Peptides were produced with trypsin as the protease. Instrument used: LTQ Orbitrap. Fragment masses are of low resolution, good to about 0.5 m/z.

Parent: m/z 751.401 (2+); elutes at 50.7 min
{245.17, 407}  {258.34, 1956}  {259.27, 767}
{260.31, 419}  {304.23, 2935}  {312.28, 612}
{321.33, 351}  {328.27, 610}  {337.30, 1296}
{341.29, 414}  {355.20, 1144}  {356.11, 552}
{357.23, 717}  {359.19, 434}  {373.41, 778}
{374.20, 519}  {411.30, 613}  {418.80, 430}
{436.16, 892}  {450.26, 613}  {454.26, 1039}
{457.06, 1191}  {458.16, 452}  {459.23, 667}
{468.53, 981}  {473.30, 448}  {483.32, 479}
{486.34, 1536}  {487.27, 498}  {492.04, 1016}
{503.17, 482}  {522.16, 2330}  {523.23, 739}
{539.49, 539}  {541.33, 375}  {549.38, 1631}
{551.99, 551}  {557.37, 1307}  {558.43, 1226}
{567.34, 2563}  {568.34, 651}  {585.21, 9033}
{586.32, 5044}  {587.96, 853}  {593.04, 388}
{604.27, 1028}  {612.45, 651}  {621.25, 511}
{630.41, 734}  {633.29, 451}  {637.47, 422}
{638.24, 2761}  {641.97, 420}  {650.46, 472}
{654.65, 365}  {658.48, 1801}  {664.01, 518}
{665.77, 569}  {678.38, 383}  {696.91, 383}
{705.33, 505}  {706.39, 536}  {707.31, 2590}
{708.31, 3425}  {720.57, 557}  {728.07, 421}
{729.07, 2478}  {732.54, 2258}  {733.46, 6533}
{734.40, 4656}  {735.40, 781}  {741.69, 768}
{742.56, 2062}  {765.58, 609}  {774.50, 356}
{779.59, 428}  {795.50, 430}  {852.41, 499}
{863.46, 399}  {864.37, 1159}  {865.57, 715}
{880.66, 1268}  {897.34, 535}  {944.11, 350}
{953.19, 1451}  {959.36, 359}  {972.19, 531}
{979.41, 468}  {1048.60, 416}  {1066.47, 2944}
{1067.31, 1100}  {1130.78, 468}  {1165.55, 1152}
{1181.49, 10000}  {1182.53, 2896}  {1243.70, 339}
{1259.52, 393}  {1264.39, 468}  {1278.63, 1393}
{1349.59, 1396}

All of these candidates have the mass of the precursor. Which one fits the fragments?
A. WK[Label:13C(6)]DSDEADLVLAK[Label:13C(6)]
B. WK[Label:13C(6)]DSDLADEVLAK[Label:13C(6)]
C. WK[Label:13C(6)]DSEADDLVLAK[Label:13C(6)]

A (WK[Label:13C(6)]DSDEADLVLAK[Label:13C(6)]). Matched b and y ions stand at 17 for A, 14 for B and 15 for C.

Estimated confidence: almost certain, 99%
Peak annotations: 337.30 y3; 549.38 y5; 864.37 y8; 979.41 y9; 1181.49 y11; 658.48 y12++; 436.16 b3; 523.23 b4; 638.24 b5; 1165.55 b10; 1278.63 b11; 1349.59 b12; 304.23 b2-NH3; 621.25 b5-NH3; 1066.47 b9 or y10; 742.56 precursor-H2O++; 1182.53 y11 iso1